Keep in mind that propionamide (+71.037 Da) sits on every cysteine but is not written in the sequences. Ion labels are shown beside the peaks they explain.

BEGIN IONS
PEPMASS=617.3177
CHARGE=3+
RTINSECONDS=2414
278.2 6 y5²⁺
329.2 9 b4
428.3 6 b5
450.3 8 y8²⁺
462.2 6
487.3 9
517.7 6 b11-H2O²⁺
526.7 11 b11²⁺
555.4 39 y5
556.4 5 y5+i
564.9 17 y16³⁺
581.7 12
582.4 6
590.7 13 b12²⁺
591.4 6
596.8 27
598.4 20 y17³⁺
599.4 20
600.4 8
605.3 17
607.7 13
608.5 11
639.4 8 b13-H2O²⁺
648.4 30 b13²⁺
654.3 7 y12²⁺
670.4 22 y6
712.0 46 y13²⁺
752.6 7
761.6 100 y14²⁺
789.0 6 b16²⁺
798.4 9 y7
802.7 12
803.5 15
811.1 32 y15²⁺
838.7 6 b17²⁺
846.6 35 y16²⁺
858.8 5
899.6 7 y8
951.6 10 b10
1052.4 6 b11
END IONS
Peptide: GTAVVDGHDVTQDPLAVR
Reliability: firm
Alternatives: none in contention
PTMs: none; Theoretical neutral mass: 1848.9330 Da; Precursor mass error: -0.9 ppm; Share of listed intensity explained: 73%; Bonds covered: 12 of 17; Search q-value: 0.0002; Neutral mass: 1848.931 Da; Order not shown by the fragments: G7-V10, P14-A16

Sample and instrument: Protease for the digest: trypsin. Recorded with CID fragmentation (instrument: LTQ Orbitrap Velos). Fragments were measured at unit resolution, so match them within 0.5 m/z.